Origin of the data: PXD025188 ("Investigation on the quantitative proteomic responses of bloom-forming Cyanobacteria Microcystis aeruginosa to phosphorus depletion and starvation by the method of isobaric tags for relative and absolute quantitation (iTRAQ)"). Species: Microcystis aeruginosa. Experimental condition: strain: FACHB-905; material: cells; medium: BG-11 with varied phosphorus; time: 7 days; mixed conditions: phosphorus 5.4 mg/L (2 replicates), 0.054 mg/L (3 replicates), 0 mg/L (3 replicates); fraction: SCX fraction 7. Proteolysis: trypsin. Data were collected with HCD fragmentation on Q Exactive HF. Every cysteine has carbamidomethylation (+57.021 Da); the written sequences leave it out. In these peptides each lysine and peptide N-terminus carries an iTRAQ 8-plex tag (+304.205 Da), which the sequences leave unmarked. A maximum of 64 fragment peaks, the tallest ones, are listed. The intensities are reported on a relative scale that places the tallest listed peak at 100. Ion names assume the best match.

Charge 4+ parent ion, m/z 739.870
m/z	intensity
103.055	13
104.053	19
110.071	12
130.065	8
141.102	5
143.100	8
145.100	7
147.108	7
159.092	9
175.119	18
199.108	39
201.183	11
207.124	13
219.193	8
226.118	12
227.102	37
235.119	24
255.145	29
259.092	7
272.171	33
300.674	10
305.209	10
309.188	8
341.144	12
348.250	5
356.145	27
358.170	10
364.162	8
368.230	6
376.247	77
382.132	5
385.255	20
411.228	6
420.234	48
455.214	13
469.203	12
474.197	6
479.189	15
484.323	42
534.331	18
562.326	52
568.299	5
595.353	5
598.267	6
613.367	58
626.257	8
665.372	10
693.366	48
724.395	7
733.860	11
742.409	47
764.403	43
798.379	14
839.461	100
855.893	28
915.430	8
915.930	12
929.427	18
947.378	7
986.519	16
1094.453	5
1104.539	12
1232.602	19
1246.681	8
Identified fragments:
175.119  y1 +R
272.171  y2 +P
385.255  y3 +L
484.323  y4 +V
613.367  y5 +E
742.409  y6 +E
839.461  y7 +P
420.234  y7 2+
986.519  y8 +F
1246.681  y10 +FI
376.247  b1 +A
562.326  b2 +W
693.366  b3 +M
764.403  b4 +A
1104.539  b7 +PQD
1232.602  b8 +Q
733.860  b10 2+ +PH
798.379  b11 2+ +E
855.893  b12 2+ +N[Deamidated]
929.427  b13 2+ +F
255.145  y2-NH3
368.230  y3-NH3
595.353  y5-H2O
724.395  y6-H2O
411.228  y7-H2O 2+
348.250  a1
534.331  a2
665.372  a3
199.108  int. PE-CO
207.124  int. PH-CO
226.118  int. PQ
227.102  int. PE
235.119  int. PH
259.092  int. EE
341.144  int. PQD
356.145  int. PEE
364.162  int. PHE
382.132  int. HEN[Deamidated]
455.214  int. PEEV
469.203  int. PQDQ
479.189  int. PHEN[Deamidated]
568.299  int. PEEVL
626.257  int. PHEN[Deamidated]F
104.053  imm. M
110.071  imm. H
159.092  imm. W
Peptide: AWMAPQDQPHEN[Deamidated]FIFPEEVLPR (0.98)
PTMs: deamidation on N12; Formula: C129[13C]7H198N33[15N]O38S; Backbone bonds with an ion: 18 of 21; Protein match: Photosystem II D2 protein (psbD1, B0JR69); Location: 326-347; Organism: Microcystis aeruginosa; Neutral mass: 2955.451 Da; Order taken from the database: P5-D7, P9-H10